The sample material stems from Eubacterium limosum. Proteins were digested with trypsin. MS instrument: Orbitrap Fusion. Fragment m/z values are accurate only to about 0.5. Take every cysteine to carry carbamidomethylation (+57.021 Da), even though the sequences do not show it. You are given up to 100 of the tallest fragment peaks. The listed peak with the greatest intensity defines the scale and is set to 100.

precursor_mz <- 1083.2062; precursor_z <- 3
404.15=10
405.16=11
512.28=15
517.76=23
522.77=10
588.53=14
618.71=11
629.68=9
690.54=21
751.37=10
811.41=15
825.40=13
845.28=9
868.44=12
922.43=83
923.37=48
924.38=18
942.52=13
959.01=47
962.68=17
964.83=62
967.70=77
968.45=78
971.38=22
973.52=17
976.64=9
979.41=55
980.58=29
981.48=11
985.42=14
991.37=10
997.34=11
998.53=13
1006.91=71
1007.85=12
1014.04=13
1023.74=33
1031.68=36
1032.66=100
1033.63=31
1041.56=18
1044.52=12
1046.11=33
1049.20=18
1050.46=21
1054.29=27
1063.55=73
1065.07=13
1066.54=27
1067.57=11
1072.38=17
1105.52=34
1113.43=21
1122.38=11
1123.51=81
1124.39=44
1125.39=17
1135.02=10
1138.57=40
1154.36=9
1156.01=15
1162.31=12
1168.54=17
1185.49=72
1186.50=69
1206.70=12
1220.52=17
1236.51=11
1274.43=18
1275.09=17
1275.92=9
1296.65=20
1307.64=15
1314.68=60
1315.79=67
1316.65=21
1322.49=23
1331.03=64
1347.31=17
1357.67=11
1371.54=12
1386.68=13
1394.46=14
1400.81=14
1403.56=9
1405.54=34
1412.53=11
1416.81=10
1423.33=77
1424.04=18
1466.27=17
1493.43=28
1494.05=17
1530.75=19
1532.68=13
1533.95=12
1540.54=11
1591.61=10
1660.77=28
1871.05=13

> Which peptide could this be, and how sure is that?
ETLVLSGSGEVIEPDDDIAAIGSGGNYALSAAR [high, 99%]

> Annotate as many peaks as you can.
y(4) (404.15), y(7) (751.37), y(9) (922.43), y(9) isotope (923.37), y(20) 2+ (967.70), b(19) 2+ (971.38), b(10) (973.52), y(10) (979.41), y(10) isotope (980.58), b(20) 2+ (1006.91), y(21) 2+ (1031.68), a(11) (1044.52), y(11) (1066.54), y(11) isotope (1067.57), b(11) (1072.38), y(12)-H2O (1105.52), y(12) (1123.51), y(12) isotope (1124.39), b(23) 2+ (1135.02), b(12) (1185.49), y(13) (1236.51), y(26) 2+ (1274.43), b(13)-H2O (1296.65), y(14) (1307.64), b(13) (1314.68), b(27) 2+ (1331.03), b(30) 2+ (1466.27)

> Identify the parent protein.
ATP-dependent protease subunit HslV (hslV, A0AAC9QXT6), residues 107 to 139.

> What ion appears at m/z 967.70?
The peak at m/z 967.70 is assigned to y(20) 2+, which represents the last 20 residues (PDDDIAAIGSGGNYALSAAR), charge 2+.